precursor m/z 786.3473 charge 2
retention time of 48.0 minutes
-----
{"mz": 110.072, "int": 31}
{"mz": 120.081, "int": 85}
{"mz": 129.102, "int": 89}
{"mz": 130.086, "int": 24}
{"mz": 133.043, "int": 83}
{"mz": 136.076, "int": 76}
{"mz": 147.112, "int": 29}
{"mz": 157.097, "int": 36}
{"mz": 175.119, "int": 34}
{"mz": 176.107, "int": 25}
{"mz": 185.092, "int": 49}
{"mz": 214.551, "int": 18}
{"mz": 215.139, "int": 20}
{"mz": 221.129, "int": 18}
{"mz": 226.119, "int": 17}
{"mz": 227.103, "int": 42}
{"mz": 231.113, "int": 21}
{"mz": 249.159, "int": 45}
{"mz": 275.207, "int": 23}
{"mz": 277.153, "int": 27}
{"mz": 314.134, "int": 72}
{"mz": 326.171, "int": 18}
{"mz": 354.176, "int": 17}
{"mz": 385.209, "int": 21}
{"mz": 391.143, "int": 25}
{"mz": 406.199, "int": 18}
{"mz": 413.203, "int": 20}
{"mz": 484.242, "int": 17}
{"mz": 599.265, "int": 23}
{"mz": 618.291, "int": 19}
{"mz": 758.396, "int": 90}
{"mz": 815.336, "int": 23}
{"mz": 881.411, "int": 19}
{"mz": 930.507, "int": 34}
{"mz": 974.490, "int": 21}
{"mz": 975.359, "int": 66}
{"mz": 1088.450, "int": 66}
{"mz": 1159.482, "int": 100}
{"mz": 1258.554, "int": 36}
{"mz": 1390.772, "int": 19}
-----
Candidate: SPEVALC(cam)TDC(cam)YTR
Certainty: 0.99
Theoretical neutral mass: 1570.6756 Da | Error: +2.8 ppm | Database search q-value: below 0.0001 | Neutral mass: 1570.680 Da
Fragment annotation: 1159.482 is y(9) | 133.043 is imm(C(cam)) | 136.076 is imm(Y) | 314.134 is b(3) | 1088.450 is y(8) | 975.359 is y(7) | 185.092 is b(2) | 227.103 is int(PE) | 1258.554 is y(10) | 157.097 is a(2) | 175.119 is y(1) | 599.265 is y(4) | 815.336 is y(6) | 385.209 is a(4) | 413.203 is b(4) | 326.171 is int(PEV) | 484.242 is b(5)

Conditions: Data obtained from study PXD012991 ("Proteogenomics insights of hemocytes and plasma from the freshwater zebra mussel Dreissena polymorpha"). Sample source (organism): Dreissena polymorpha. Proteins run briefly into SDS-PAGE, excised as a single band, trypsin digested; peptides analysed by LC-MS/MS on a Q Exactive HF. The protein sample was treated with trypsin for digestion.